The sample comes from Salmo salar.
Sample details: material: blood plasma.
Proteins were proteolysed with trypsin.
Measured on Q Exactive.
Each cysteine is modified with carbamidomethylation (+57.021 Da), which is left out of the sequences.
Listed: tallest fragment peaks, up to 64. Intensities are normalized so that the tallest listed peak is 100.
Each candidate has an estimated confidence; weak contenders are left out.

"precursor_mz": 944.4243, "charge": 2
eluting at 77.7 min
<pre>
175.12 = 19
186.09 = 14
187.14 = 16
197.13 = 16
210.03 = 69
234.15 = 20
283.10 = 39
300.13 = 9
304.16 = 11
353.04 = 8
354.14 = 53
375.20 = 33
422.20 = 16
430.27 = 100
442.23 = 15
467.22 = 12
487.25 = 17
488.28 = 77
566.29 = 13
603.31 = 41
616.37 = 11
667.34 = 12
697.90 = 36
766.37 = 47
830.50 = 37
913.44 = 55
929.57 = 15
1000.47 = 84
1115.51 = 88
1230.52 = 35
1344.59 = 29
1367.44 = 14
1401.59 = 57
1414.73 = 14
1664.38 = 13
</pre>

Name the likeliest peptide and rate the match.
LTSNAGNDN(+0.98)SFYDLAER
Probability correct: 99%

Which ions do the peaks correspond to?
175.12 → y1
186.09 → int NA
187.14 → a2
197.13 → b2-H2O
304.16 → y2
375.20 → y3
487.25 → b5
488.28 → y4
603.31 → y5
766.37 → y6
913.44 → y7
1000.47 → y8
1115.51 → y9
1230.52 → y10
1344.59 → y11
1401.59 → y12

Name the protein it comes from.
Fibrinogen alpha chain isoform X1 (fga, A0A1S3SBW9), residues 114 to 130.